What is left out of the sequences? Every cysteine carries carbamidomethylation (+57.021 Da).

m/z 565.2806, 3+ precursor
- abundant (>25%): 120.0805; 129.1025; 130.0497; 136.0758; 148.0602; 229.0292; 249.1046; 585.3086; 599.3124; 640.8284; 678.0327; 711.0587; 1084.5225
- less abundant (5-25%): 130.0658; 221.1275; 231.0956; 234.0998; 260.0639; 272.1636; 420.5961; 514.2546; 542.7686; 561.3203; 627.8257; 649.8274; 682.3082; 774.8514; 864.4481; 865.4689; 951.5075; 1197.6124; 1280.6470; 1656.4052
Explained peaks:
y(1) +E	148.0602
y(2) +T	249.1046
b(6)	864.4481
b(7)^2 +Y	514.2546
b(8) +G	1084.5225
b(8)^2	542.7686
b(9) +L	1197.6124
b(9)^2	599.3124
b(10)^2 +T	649.8274
y(1)-H2O	130.0497
y(2)-H2O	231.0956
y(12)-NH3^2	774.8514
b(10)-H2O	1280.6470
b(10)-H2O^2	640.8284
internal-GLT	272.1636
imm. F	120.0805
imm. Y	136.0758
Top hit: KYRWTEYGLTFTE
Confidence: almost certain, 99%
PTMs: none
Elemental formula: C80H112N18O23
Calculated mass: 1692.8148 Da
Precursor mass error: +3.1 ppm
Explained intensity: 67%
Cleavages seen: 7 of 12
Source protein: Non-selective voltage-gated ion channel VDAC1 (VDAC1, P21796)
Location: 61-73
Taxon: Homo sapiens

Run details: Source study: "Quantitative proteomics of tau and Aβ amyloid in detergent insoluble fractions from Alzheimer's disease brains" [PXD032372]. Species sampled: Homo sapiens. Recorded for this sample: material: frontal cortex; clinical group: Alzheimer's disease. Cleavage enzyme: Lys-N. Acquired on Orbitrap Eclipse with HCD.